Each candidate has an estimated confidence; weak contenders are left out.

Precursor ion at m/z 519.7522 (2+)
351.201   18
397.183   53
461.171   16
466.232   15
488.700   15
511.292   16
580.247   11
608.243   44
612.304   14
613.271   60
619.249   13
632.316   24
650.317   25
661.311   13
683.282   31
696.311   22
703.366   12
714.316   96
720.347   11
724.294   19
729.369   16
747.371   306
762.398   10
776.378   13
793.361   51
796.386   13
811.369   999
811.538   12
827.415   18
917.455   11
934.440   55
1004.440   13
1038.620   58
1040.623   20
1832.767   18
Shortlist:
* NLPTM[Oxidation]DFGK (confidence 0.99)
Intensity explained: 80%; Bonds covered: 5 of 8; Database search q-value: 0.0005; Measured neutral mass: 1037.490 Da
Ions assigned: y3+ at 351.201, y7-H2O++ at 397.183, int. PTM[Oxidation]D at 461.171, y4+ at 466.232, int. PTM[Oxidation]DF at 608.243, y5+ at 613.271, y6-CH4SO+ at 650.317, y6-H2O+ at 696.311, y6+ at 714.316, y7-CH4SO+ at 747.371, y7-H2O+ at 793.361, y7+ at 811.369

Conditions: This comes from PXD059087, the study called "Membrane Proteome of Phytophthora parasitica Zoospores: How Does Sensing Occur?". This one is from Phytophthora nicotianae. Recorded for this sample: material: zoospore flagella membrane fraction; time: zoospore stage; medium: V8 liquid medium, then 2% water agar for 7 days, zoospores released in water; extract: membrane-enriched (Mem-PER), SDS-PAGE gel band in-gel tryptic digest. Protein cleavage by trypsin. Spectra were acquired on timsTOF Pro.